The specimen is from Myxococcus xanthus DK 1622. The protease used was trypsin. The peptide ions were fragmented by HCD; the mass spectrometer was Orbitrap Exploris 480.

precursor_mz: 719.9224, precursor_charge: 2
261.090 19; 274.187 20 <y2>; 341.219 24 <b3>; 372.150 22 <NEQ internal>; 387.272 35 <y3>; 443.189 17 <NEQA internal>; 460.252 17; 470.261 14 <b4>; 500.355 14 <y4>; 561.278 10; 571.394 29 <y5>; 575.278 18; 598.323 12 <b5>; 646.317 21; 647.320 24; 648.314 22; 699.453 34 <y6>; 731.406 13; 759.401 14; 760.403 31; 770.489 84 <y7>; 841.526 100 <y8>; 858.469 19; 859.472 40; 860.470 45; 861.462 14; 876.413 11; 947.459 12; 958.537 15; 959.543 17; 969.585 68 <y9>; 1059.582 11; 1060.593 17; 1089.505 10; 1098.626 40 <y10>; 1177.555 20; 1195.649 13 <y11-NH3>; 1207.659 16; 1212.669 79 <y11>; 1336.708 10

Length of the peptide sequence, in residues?
13 residues.

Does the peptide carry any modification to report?
The answer is no.

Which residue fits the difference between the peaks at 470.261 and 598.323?
The interval measures 128.062 and matches glutamine (Q), residue mass 128.059.

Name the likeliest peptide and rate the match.
LINEQAAQAIIVR
Estimated confidence: 0.99

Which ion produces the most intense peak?
The peak at m/z 841.526 is the ion y8, which here means the last 8 residues (AAQAIIVR), charge 1+.

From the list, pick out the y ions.
y2, y3, y4, y5, y6, y7, y8, y9, y10 and y11.

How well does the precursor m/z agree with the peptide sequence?
We calculate m/z 719.9225, so the error is -0.1 ppm.

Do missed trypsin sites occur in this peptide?
None were missed.